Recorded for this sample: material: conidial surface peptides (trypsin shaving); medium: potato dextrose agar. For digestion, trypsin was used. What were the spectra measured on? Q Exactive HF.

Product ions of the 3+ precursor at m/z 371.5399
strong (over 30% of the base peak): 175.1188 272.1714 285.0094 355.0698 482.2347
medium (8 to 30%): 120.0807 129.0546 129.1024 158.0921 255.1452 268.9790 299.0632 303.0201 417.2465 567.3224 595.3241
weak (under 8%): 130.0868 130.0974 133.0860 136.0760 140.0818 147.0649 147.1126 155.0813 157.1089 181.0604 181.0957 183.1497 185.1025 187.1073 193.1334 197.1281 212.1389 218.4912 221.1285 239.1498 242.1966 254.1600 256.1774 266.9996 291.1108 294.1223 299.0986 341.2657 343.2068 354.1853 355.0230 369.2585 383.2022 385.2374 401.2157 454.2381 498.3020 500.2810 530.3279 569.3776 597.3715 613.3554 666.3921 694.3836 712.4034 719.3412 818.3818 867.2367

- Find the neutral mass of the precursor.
  Mass (neutral) 1111.598 Da, computed as (m/z − 1.00728) × 3.

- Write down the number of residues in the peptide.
  9 residues long.

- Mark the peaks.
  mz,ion
157.11,y1-H2O
158.09,y1-NH3
175.12,y1
254.16,y2-H2O
255.15,y2-NH3
272.17,y2
369.26,int. VRI
383.20,y3-H2O
385.24,y6++
401.22,y3
482.23,b4-H2O
498.30,int. RIVE
500.28,y4
595.32,b5-H2O
694.38,b6-H2O
712.40,b6

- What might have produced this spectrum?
  #1 EDVRIVEPR (almost certain)

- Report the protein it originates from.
  Woronin body major protein hexA (hexA, Q4WUL0, Aspergillus fumigatus), residues 376 to 384; the same sequence is also encoded elsewhere (other genes: 10).

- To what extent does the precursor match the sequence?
  Referenced to the computed m/z of 371.5401, the error is -0.6 ppm.

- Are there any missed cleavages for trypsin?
  Number missed: 1, directly after R4.